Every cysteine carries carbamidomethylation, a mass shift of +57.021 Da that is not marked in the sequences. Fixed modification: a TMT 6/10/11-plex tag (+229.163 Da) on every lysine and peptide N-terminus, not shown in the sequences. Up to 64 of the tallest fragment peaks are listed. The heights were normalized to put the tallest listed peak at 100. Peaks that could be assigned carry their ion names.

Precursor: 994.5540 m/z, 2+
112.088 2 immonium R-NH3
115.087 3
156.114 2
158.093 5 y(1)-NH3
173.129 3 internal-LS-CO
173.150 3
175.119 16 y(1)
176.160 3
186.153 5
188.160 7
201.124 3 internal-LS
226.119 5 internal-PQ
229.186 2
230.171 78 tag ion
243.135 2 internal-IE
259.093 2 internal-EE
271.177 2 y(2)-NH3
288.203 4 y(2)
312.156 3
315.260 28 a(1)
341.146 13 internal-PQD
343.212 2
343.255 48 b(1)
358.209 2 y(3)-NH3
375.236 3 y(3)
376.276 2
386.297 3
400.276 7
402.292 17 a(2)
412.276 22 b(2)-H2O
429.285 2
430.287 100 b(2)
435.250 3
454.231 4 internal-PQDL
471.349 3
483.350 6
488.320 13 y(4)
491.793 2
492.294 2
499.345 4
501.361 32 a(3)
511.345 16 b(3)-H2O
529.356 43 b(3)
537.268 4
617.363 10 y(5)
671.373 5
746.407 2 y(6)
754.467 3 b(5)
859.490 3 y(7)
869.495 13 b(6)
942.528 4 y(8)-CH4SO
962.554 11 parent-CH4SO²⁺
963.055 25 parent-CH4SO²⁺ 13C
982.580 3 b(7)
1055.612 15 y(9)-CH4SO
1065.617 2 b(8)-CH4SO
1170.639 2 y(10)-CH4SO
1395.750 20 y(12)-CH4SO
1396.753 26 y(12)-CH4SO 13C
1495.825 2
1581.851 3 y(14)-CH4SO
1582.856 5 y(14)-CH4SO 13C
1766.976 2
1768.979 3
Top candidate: LSVPQDLM(ox)IEELSLR, firm, 99%
Mods: oxidation on M8
Chemical formula: C84[13C]4H151N20[15N]O28S
Theoretical neutral mass: 1987.0863 Da
Precursor error: +3.6 ppm
Intensity explained: 89%
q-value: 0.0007
Protein's organism: Mus musculus
Residues whose order the peaks leave open: P4-Q5

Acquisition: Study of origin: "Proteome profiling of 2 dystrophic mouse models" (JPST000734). Sample source (organism): Mus musculus. The sample: strain: C57BL/6 background; material: tibialis anterior muscle; health: mixed: healthy and Duchenne muscular dystrophy models; time: 80 weeks of age; multiplexed genotypes: wild type, mdx, mdx52 (3 mice each); fraction: IEF fraction 27. Digestion of the proteins employed trypsin. Instrument used: Q Exactive. Fragmentation used: HCD.